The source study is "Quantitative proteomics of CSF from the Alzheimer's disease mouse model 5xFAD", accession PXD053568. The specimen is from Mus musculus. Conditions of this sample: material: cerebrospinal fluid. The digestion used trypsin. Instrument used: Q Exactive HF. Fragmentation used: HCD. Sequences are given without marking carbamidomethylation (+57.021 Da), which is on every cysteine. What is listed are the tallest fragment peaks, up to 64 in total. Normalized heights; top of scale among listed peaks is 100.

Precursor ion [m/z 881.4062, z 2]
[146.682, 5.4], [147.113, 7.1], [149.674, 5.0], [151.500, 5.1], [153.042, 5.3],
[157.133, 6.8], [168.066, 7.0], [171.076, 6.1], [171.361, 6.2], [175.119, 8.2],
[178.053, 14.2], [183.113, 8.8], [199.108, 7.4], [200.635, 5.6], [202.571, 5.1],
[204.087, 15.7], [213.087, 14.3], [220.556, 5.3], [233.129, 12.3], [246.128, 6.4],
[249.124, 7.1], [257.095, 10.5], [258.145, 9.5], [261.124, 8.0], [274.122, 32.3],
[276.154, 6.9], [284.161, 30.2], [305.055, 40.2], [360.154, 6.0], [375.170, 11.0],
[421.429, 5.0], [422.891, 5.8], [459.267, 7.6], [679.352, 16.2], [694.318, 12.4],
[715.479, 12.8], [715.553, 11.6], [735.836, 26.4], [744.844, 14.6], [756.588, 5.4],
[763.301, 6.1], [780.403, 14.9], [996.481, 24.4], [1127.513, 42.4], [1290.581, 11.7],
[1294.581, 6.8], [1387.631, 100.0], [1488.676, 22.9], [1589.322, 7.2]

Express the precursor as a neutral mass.
1760.798 Da, found by subtracting 1.00728 from the m/z and multiplying the difference by 2.

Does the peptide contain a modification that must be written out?
No, there is none to report.

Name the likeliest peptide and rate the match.
LCTPYMDTTGYGNLR, 0.99

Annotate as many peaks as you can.
y1 at 175.119; y4 at 459.267; y6 at 679.352; y7 at 780.403; y9 at 996.481; y10 at 1127.513; y11 at 1290.581; y12 at 1387.631; y12++ at 694.318; y13 at 1488.676; y13++ at 744.844; b2 at 274.122; b3 at 375.170; y13-H2O++ at 735.836; a2 at 246.128; int(TP) at 199.108; int(PY-CO) at 233.129; int(PY) at 261.124

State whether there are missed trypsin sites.
None present.

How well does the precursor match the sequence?
The mass error is +6.6 ppm, as the calculated m/z is 881.4004.